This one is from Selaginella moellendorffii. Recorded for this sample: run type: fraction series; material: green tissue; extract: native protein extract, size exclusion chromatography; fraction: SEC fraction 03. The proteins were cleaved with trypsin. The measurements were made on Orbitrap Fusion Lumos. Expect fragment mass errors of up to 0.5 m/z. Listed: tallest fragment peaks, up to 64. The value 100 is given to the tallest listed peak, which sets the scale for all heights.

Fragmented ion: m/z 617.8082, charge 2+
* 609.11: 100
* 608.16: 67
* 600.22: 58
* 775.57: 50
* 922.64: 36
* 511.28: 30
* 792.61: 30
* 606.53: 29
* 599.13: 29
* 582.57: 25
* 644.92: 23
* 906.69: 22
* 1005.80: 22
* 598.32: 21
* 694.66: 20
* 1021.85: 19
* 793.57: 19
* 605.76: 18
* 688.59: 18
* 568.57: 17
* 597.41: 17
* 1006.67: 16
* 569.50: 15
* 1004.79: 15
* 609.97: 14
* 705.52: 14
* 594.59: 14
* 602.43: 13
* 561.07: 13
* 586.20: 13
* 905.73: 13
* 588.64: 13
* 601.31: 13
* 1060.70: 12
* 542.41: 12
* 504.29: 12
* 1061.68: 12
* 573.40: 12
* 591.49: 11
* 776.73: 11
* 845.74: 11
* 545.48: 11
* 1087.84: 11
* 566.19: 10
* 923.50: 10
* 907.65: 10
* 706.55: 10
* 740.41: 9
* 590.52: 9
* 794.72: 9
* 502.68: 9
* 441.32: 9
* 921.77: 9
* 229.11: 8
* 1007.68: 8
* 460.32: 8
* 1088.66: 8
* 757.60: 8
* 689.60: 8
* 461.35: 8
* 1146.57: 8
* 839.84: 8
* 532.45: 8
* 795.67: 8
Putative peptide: VNVM[Oxidation]SPLSSER [0.99]
Modifications: oxidation on M4; Elemental formula: C50H87N15O19S; Precursor mass error: -0.4 ppm; Explained intensity: 29%; Precursor neutral mass: 1233.602 Da
Fragment assignments: 591.49 y5; 688.59 y6; 775.57 y7; 922.64 y8; 1021.85 y9; 511.28 y9 2+; 568.57 y10 2+; 1060.70 b10; 609.11 p-H2O 2+; 689.60 y6 isotope; 776.73 y7 isotope; 923.50 y8 isotope